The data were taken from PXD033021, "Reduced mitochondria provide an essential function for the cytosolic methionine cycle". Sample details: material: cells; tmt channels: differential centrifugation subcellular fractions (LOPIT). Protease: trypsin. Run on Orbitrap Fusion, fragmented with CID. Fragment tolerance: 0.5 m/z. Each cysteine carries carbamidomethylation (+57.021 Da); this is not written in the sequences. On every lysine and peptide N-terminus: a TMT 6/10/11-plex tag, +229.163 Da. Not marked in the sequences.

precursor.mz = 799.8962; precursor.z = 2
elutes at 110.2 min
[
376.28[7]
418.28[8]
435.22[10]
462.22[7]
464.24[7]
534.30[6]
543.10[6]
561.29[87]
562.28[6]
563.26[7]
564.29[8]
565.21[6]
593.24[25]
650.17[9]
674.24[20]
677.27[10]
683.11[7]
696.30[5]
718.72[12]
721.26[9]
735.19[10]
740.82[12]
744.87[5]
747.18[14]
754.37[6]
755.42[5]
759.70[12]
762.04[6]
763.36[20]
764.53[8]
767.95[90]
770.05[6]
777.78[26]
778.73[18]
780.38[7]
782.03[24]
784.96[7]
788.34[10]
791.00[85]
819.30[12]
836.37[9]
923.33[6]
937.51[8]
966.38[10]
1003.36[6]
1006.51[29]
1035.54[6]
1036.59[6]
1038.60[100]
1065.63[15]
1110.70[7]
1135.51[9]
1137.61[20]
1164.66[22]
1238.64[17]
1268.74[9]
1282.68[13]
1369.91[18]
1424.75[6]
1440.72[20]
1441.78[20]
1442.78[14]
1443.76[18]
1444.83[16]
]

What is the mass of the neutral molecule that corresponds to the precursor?
By the relation M = (m/z − 1.00728) × 2, M is 1597.778 Da.

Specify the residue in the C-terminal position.
Residue: arginine (R).

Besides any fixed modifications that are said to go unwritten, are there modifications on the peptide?
No, none.

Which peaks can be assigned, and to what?
y3 +TWR 462.22 | y4 +V 561.29 | y6 +CD 836.37 | y8 +GI 1006.51 | y9 +E 1135.51 | y10 +F 1282.68 | b2 +SF 464.24 | b3 +E 593.24 | b4 +G 650.17 | b5 +I 763.36 | b6 +C 923.33 | b7 +D 1038.60 | b8 +V 1137.61 | b9 +T 1238.64 | b10 +W 1424.75 | y6-NH3 819.30 | prec-H2O^2 791.00 | y4 M+1 562.28 | b5 M+1 764.53

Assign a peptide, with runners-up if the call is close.
SFEGICDVTWR - 99%

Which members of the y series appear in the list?
y3, y4, y6, y8, y9 and y10.